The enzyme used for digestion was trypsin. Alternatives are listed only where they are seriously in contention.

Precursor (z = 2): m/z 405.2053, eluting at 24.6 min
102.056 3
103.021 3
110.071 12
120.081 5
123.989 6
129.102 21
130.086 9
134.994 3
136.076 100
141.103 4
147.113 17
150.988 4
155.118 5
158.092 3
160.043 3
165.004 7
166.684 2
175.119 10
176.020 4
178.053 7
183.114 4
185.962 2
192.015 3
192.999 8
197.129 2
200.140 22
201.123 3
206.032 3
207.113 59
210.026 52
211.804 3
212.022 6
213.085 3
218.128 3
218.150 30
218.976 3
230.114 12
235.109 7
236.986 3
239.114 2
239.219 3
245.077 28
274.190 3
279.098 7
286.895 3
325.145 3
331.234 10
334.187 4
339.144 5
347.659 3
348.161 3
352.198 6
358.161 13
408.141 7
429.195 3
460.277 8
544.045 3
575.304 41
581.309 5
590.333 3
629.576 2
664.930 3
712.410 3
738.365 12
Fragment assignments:
mz,ion
147.113,y1 +K
218.150,y2 +A
331.234,y3 +I
460.277,y4 +E
575.304,y5 +D
738.365,y6 +Y
235.109,b2 +AY
129.102,y1-H2O
130.086,y1-NH3
200.140,y2-H2O
201.123,y2-NH3
207.113,a2
245.077,int DE
279.098,int YD
358.161,int DEI
408.141,int YDE
429.195,int DEIA
102.056,immonium E
136.076,immonium Y
Peptide: AYDEIAK (confidence 0.99)
PTMs: none; Calculated mass: 808.3967 Da; Mass error: -0.8 ppm; Intensity explained: 63%; Cleavages seen: 6 of 6; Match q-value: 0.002; Observed mass: 808.396 Da; Order not fixed by the main ion series: none